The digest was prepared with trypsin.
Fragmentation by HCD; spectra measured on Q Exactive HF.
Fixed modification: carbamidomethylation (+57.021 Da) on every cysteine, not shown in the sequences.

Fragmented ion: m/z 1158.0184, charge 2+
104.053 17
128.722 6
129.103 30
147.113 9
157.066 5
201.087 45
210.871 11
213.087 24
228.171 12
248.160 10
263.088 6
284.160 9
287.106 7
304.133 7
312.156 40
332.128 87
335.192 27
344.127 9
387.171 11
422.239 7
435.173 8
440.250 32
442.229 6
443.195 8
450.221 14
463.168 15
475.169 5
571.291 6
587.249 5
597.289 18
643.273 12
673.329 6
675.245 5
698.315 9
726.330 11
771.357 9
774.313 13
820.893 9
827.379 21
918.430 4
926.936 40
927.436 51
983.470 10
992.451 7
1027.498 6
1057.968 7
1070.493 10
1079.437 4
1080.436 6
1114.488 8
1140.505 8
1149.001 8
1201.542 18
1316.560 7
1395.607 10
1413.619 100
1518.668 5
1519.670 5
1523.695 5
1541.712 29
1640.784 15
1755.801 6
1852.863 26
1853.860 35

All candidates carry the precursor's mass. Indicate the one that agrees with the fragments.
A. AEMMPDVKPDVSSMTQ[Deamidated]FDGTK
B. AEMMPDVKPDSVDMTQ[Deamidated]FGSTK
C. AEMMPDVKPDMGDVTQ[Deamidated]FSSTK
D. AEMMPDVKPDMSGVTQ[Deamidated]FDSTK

D - AEMMPDVKPDMSGVTQ[Deamidated]FDSTK. Matches (b and y ions) = 21 for A, 21 for B, 22 for C and 27 for D.

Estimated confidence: confident, 99%
Marked peaks:
  104.053 M immonium
  129.103 y1-18
  147.113 y1
  201.087 b2
  213.087 internal PD
  228.171 internal VK
  248.160 y2
  263.088 internal MM
  304.133 a3
  312.156 internal PDV
  332.128 b3
  335.192 y3
  344.127 internal MPD
  435.173 a4
  440.250 internal PDVK
  443.195 internal MPDV
  450.221 y4
  463.168 b4
  475.169 internal MMPD
  587.249 internal PDMSGV
  597.289 y5
  675.245 b6
  698.315 y13-18^2
  726.330 y6
  771.357 y14^2
  774.313 b7
  820.893 y15^2
  827.379 y7
  918.430 y17-17^2
  926.936 y17^2
  927.436 y17^2 iso1
  983.470 y9
  992.451 y18^2
  1057.968 y19^2
  1070.493 y10
  1114.488 b10
  1149.001 precursor-18^2
  1201.542 y11
  1316.560 y12
  1395.607 y13-18
  1413.619 y13
  1523.695 y14-18
  1541.712 y14
  1640.784 y15
  1755.801 y16
  1852.863 y17
  1853.860 y17 iso1